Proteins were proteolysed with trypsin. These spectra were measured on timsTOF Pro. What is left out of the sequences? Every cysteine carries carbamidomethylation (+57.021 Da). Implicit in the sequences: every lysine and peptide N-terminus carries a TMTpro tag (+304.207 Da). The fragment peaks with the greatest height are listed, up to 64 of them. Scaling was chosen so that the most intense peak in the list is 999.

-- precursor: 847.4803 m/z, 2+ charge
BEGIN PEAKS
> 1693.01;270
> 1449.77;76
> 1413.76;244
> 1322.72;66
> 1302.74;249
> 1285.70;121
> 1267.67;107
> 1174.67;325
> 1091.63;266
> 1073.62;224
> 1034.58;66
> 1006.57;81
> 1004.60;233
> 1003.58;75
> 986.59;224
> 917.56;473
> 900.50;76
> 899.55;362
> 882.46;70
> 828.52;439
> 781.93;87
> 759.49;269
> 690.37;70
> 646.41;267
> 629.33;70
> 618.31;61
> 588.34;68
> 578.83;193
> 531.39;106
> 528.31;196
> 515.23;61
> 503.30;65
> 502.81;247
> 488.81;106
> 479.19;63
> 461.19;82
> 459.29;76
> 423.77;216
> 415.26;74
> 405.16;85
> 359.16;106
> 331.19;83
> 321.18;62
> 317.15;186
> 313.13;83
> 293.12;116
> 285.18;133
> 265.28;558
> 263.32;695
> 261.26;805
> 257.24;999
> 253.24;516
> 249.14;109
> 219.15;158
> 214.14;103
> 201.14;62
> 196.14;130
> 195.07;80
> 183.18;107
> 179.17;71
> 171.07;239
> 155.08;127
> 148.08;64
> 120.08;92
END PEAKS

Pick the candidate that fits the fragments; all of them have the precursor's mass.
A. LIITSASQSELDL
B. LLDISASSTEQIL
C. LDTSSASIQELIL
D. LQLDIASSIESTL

B
Matched ions (b and y): 1 for A, 8 for B, 1 for C and 0 for D.

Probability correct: 99%
Fragment matches: [(917.56, "b6"), (828.52, "b5-H2O"), (899.55, "b6-H2O"), (1174.67, "b9-H2O"), (759.49, "b4"), (646.41, "b3"), (1091.63, "b8"), (1004.60, "b7"), (1073.62, "b8-H2O"), (986.59, "b7-H2O"), (359.16, "int. TEQ"), (531.39, "b2"), (405.16, "int. SSTE"), (1449.77, "b11"), (690.37, "y6")]